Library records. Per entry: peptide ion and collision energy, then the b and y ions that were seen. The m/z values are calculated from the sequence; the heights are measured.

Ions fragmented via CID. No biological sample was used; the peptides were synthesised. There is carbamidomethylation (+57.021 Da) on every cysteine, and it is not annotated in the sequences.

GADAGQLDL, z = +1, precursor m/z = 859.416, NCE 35
244.093 11 = b3 / 247.129 5 = y2 / 315.130 21 = b4 / 360.213 17 = y3 / 372.151 63 = b5 /
488.271 61 = y4 / 500.210 240 = b6 / 545.293 71 = y5 / 613.294 711 = b7 / 616.330 115 = y6 /
728.321 1000 = b8 / 731.357 168 = y7

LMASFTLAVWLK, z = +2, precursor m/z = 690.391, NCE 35
245.132 38 = b2 / 260.197 301 = y2 / 316.169 390 = b3 / 365.237 39 = y6++ / 403.201 282 = b4 /
446.276 11 = y3 / 489.295 40 = y8++ / 545.345 157 = y4 / 550.269 30 = b5 / 616.382 232 = y5 /
633.849 575 = y11++ / 651.317 69 = b6 / 729.466 30 = y6 / 764.401 13 = b7 / 830.513 1000 = y7 /
835.438 34 = b8 / 934.507 20 = b9 / 977.582 18 = y8 / 1064.614 363 = y9 / 1120.586 122 = b10 /
1135.651 48 = y10 / 1233.670 181 = b11

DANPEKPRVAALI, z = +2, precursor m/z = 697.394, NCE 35
245.186 32 = y2 / 301.114 57 = b3 / 316.223 5 = y3 / 328.156 2 = b6++ / 370.245 3 = y7++ /
376.682 2 = b7++ / 387.260 3 = y4 / 398.167 26 = b4 / 434.292 31 = y8++ / 454.733 16 = b8++ /
486.329 4 = y5 / 498.814 23 = y9++ / 504.267 13 = b9++ / 527.210 59 = b5 / 539.786 64 = b10++ /
547.340 984 = y10++ / 575.304 128 = b11++ / 604.362 249 = y11++ / 631.846 317 = b12++ / 639.880 693 = y12++ /
642.430 36 = y6 / 655.305 18 = b6 / 739.482 1000 = y7 / 752.357 16 = b7 / 867.577 331 = y8 /
908.458 24 = b8 / 996.620 90 = y9 / 1007.527 22 = b9 / 1078.564 19 = b10 / 1093.673 512 = y10 /
1149.601 48 = b11 / 1207.716 8 = y11 / 1262.685 13 = b12 / 1278.753 1 = y12

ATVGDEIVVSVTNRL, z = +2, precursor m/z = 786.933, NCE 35
272.160 13 = b3 / 288.203 19 = y2 / 329.182 4 = b4 / 402.246 102 = y3 / 444.209 21 = b5 /
444.269 21 = y8++ / 503.294 443 = y4 / 565.332 3 = y10++ / 573.251 49 = b6 / 602.362 245 = y5 /
622.846 25 = y11++ / 651.357 26 = y12++ / 686.336 194 = b7 / 689.394 1000 = y6 / 700.891 95 = y13++ /
721.386 604 = b14++ / 751.415 25 = y14++ / 788.462 2 = y7 / 884.472 262 = b9 / 887.531 572 = y8 /
971.504 84 = b10 / 1000.615 154 = y9 / 1070.573 33 = b11 / 1129.658 58 = y10 / 1171.620 59 = b12 /
1244.684 25 = y11 / 1285.663 13 = b13 / 1301.706 72 = y12 / 1400.774 7 = y13 / 1441.765 2 = b14

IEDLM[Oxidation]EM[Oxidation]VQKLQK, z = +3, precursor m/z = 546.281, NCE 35
243.134 97 = b2 / 258.679 6 = y4++ / 275.171 5 = y2 / 358.161 25 = b3 / 372.242 15 = y6++ /
388.255 17 = y3 / 445.760 21 = y7++ / 471.245 19 = b4 / 510.281 53 = y8++ / 516.350 23 = y4 /
583.799 38 = y9++ / 618.280 13 = b5 / 625.294 11 = b10++ / 640.341 92 = y10++ / 644.409 16 = y5 /
681.836 23 = b11++ / 697.855 1000 = y11++ / 743.477 5 = y6 / 745.865 11 = b12++ / 747.323 11 = b6 /
762.376 431 = y12++ / 890.513 4 = y7 / 894.358 6 = b7 / 993.427 7 = b8 / 1019.555 2 = y8 /
1121.485 3 = b9 / 1249.580 3 = b10 / 1362.664 1 = b11

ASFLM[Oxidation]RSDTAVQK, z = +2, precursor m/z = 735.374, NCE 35
275.171 241 = y2 / 306.145 18 = b3 / 331.179 5 = y6++ / 374.240 146 = y3 / 419.229 22 = b4 /
445.277 101 = y4 / 513.240 52 = b9++ / 526.264 86 = y9++ / 546.325 925 = y5 / 548.758 152 = b10++ /
582.806 21 = y10++ / 598.292 81 = b11++ / 656.340 102 = y11++ / 661.352 80 = y6 / 662.322 89 = b12++ /
722.365 68 = b6 / 748.384 81 = y7 / 809.397 48 = b7 / 904.485 65 = y8 / 924.424 1000 = b8 /
1025.472 147 = b9 / 1051.520 61 = y9 / 1096.509 374 = b10 / 1164.604 35 = y10 / 1195.578 957 = b11 /
1311.673 9 = y11 / 1323.636 402 = b12

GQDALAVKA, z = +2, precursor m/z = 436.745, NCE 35
186.087 233 = b2 / 218.150 810 = y2 / 251.173 3 = y5++ / 286.692 2 = y6++ / 301.114 82 = b3 /
317.218 133 = y3 / 344.205 19 = y7++ / 372.151 128 = b4 / 388.255 259 = y4 / 392.222 347 = b8++ /
408.235 34 = y8++ / 485.235 454 = b5 / 501.340 179 = y5 / 556.273 116 = b6 / 572.377 140 = y6 /
655.341 1000 = b7 / 687.404 627 = y7 / 783.436 78 = b8

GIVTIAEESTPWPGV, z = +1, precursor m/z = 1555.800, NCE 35
484.313 42 = b5 / 555.293 214 = y5 / 555.350 214 = b6 / 656.340 160 = y6 / 684.393 39 = b7 /
743.372 65 = y7 / 813.435 384 = b8 / 872.415 151 = y8 / 900.467 48 = b9 / 1001.457 429 = y9 /
1001.515 429 = b10 / 1072.495 117 = y10 / 1098.568 22 = b11 / 1185.579 73 = y11 / 1284.647 1000 = b12 /
1286.626 31 = y12 / 1381.700 95 = b13 / 1438.721 166 = b14 / 1498.779 23 = y14

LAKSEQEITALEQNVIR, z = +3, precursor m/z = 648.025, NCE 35
185.128 5 = b2 / 251.161 9 = y4++ / 288.203 359 = y2 / 313.223 84 = b3 / 315.190 28 = y5++ /
329.182 10 = b6++ / 379.711 50 = y6++ / 387.271 194 = y3 / 393.703 30 = b7++ / 400.255 14 = b4 /
436.253 317 = y7++ / 450.245 96 = b8++ / 471.772 222 = y8++ / 501.314 746 = y4 / 522.296 248 = y9++ /
529.298 28 = b5 / 536.288 514 = b10++ / 578.838 162 = y10++ / 592.830 638 = b11++ / 629.373 784 = y5 /
657.351 124 = b12++ / 657.357 124 = b6 / 707.388 88 = y12++ / 721.380 309 = b13++ / 758.416 1000 = y6 /
771.910 104 = y13++ / 778.402 210 = b14++ / 786.399 143 = b7 / 815.426 31 = y14++ / 827.936 857 = b15++ /
871.500 540 = y7 / 879.473 46 = y15++ / 884.478 772 = b16++ / 899.483 198 = b8 / 914.992 15 = y16++ /
942.537 194 = y8 / 1000.531 125 = b9 / 1043.584 156 = y9 / 1071.568 227 = b10 / 1184.652 70 = b11 /
1313.695 20 = b12

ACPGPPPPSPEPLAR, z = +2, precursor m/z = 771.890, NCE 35
232.075 3 = b2 / 246.156 2 = y2 / 329.128 4 = b3 / 359.240 4 = y3 / 385.214 7 = y7++ /
386.149 12 = b4 / 456.293 13 = y4 / 482.267 15 = y9++ / 483.202 26 = b5 / 530.793 16 = y10++ /
579.319 235 = y11++ / 585.336 9 = y5 / 607.830 8 = y12++ / 656.356 1000 = y13++ / 677.308 15 = b7 /
682.388 26 = y6 / 736.372 22 = y14++ / 774.360 1 = b8 / 861.392 8 = b9 / 866.473 8 = y8 /
958.445 3 = b10 / 963.526 15 = y9 / 1060.579 58 = y10 / 1087.488 12 = b11 / 1157.631 29 = y11 /
1184.541 4 = b12 / 1214.653 6 = y12 / 1297.625 4 = b13 / 1311.706 36 = y13 / 1368.662 13 = b14

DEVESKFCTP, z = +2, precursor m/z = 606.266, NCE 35
217.118 122 = y2 / 245.077 183 = b2 / 344.145 138 = b3 / 377.149 30 = y3 / 418.195 6 = b7++ /
434.697 8 = y7++ / 473.188 125 = b4 / 484.231 107 = y8++ / 498.211 25 = b8++ / 524.217 55 = y4 /
548.734 247 = b9++ / 548.753 247 = y9++ / 560.220 109 = b5 / 652.312 85 = y5 / 688.315 76 = b6 /
739.344 206 = y6 / 835.383 84 = b7 / 868.387 303 = y7 / 967.455 128 = y8 / 995.414 298 = b8 /
1096.462 1000 = b9 / 1096.498 1000 = y9

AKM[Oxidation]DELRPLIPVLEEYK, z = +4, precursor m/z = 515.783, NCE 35
147.113 1 = y1 / 174.091 1 = b3++ / 200.139 1 = b2 / 220.113 1 = y3++ / 231.604 1 = b4++ /
284.634 4 = y4++ / 287.481 1 = b7+++ / 296.126 1 = b5++ / 310.176 22 = y2 / 341.176 90 = y5++ /
347.175 1 = b3 / 357.527 3 = b9+++ / 395.222 14 = b10+++ / 427.573 235 = b11+++ / 430.718 10 = b7++ /
439.219 403 = y3 / 439.237 403 = y7++ / 460.595 69 = b12+++ / 462.202 3 = b4 / 479.245 1 = b8++ /
490.629 1 = y12+++ / 495.779 6 = y8++ / 498.290 70 = b13+++ / 533.643 1 = y13+++ / 535.787 180 = b9++ /
552.321 1 = y9++ / 568.261 118 = y4 / 584.318 4 = b15+++ / 591.244 4 = b5 / 592.329 1000 = b10++ /
620.997 4 = y15+++ / 640.855 42 = b11++ / 663.696 3 = y16+++ / 681.345 265 = y5 / 690.389 288 = b12++ /
704.328 1 = b6 / 746.931 32 = b13++ / 780.414 31 = y6 / 857.475 1 = y14++ / 860.429 2 = b7 /
875.974 3 = b15++ / 877.467 58 = y7 / 930.992 1 = y15++ / 957.482 1 = b8 / 957.506 1 = b16++

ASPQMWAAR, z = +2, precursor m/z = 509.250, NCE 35
159.076 4 = b2 / 175.119 24 = y1 / 246.156 15 = y2 / 252.140 5 = y4++ / 256.129 4 = b3 /
317.193 26 = y3 / 381.689 6 = y6++ / 384.188 12 = b4 / 430.216 1000 = y7++ / 473.732 43 = y8++ /
503.272 83 = y4 / 515.228 10 = b5 / 634.313 50 = y5 / 701.308 18 = b6 / 762.372 14 = y6 /
772.345 15 = b7 / 843.382 22 = b8 / 859.424 32 = y7 / 946.456 1 = y8